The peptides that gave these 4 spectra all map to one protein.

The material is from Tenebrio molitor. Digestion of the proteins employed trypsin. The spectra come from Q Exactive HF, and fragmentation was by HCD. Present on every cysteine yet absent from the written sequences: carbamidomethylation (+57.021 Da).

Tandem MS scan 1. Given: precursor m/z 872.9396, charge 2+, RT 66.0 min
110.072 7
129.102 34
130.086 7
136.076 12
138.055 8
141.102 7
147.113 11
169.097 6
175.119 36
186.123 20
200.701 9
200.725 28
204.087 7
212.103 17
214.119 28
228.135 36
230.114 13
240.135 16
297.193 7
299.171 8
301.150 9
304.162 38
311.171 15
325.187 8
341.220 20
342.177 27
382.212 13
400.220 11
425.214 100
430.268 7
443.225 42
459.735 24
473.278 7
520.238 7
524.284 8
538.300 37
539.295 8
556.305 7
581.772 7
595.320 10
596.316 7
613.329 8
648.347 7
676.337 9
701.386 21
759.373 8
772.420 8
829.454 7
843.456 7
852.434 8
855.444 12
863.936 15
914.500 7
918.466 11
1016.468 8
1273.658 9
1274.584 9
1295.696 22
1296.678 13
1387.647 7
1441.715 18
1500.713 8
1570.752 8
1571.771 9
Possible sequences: {"VQLIEEDLERSEER": "secure, 99%"}
Peak labels: 304.16 is y2, 228.14 is b2, 175.12 is y1, 459.74 is y7²⁺, 341.22 is b3, 1441.72 is b12, 863.94 is precursor-H2O²⁺, 918.47 is y7, 676.34 is y5, 1570.75 is b13, 613.33 is b10²⁺, 1016.47 is y8-NH3, 759.37 is y12²⁺, 1500.71 is y12-NH3, 581.77 is y9²⁺, 520.24 is y4, 1387.65 is y11-NH3

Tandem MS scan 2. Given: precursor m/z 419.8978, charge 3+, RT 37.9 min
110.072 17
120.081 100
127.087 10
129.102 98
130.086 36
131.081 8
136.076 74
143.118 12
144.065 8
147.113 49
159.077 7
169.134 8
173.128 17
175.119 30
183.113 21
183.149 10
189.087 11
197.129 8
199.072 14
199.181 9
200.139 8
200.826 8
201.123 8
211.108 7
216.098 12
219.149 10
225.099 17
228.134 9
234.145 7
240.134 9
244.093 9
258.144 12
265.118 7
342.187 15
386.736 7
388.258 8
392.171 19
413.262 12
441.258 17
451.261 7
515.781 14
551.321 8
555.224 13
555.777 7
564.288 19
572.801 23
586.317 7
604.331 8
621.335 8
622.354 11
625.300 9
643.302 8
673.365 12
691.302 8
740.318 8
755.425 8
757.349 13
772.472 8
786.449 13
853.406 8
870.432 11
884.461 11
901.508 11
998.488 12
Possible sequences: {"LNEELRDLQK": "secure, 99%"}
Peak labels: 129.10 is y1-H2O, 147.11 is y1, 130.09 is y1-NH3, 572.80 is y9²⁺, 564.29 is y9-NH3²⁺, 515.78 is y8²⁺, 258.14 is y2-NH3, 870.43 is b7, 901.51 is y7, 228.13 is b2, 388.26 is y3, 853.41 is b7-NH3, 200.14 is a2, 772.47 is y6, 211.11 is b2-NH3, 386.74 is y6²⁺, 451.26 is y7²⁺

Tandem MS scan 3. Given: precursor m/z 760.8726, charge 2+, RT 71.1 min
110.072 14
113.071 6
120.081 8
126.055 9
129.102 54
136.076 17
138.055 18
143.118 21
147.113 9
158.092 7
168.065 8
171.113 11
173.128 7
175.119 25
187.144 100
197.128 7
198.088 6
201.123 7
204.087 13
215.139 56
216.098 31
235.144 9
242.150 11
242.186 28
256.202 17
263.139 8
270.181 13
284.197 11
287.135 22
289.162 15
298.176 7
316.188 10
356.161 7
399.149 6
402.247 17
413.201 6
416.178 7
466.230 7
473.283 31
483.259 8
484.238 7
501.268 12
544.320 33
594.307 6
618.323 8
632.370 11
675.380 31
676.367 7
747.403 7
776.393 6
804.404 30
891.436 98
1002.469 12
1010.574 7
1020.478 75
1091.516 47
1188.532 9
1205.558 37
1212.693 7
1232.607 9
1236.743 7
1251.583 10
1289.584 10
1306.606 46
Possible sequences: {"TLTNAESEMAALNR": "secure, 99%"}
Peak labels: 187.14 is a2, 891.44 is y8, 1020.48 is y9, 215.14 is b2, 1091.52 is y10, 1306.61 is y12, 1205.56 is y11, 544.32 is y5, 216.10 is int. TN, 473.28 is y4, 804.40 is y7, 175.12 is y1, 287.14 is int. TNA, 402.25 is y3, 289.16 is y2, 501.27 is b5, 1002.47 is y9-H2O, 1289.58 is y12-NH3, 316.19 is b3, 1188.53 is y11-NH3, 483.26 is b5-H2O, 197.13 is b2-H2O, 298.18 is b3-H2O, 158.09 is y1-NH3, 484.24 is b5-NH3, 416.18 is int. TNAE, 413.20 is b4-NH3, 198.09 is int. TN-H2O

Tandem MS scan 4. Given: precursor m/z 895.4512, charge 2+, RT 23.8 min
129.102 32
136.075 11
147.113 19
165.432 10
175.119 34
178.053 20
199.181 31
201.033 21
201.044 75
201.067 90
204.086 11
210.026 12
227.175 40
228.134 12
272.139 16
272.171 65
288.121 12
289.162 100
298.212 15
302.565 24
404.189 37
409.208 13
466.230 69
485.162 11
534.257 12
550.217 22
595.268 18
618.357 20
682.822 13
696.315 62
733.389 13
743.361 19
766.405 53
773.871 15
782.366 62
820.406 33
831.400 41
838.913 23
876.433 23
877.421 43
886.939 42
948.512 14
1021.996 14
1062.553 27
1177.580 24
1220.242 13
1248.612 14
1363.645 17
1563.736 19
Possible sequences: {"LLAEDADNKSDEVSRK": "secure, 99%"}
Peak labels: 782.37 is y14²⁺, 886.94 is precursor-NH3²⁺, 227.18 is b2, 129.10 is y1-H2O, 199.18 is a2, 1062.55 is y9, 1177.58 is y10, 838.91 is y15²⁺, 618.36 is y5, 147.11 is y1, 1563.74 is y14, 1363.65 is y12, 298.21 is b3, 1248.61 is y11, 948.51 is y8, 733.39 is y6

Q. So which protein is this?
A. Tropomyosin (GEV33_007527, A0A482D3R9).

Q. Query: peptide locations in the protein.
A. LNEELRDLQK (39-48), TLTNAESEMAALNR (77-90), VQLIEEDLERSEER (92-105), LLAEDADNKSDEVSRK (153-168).

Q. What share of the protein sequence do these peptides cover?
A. 19% of the sequence (54 out of 284 residues).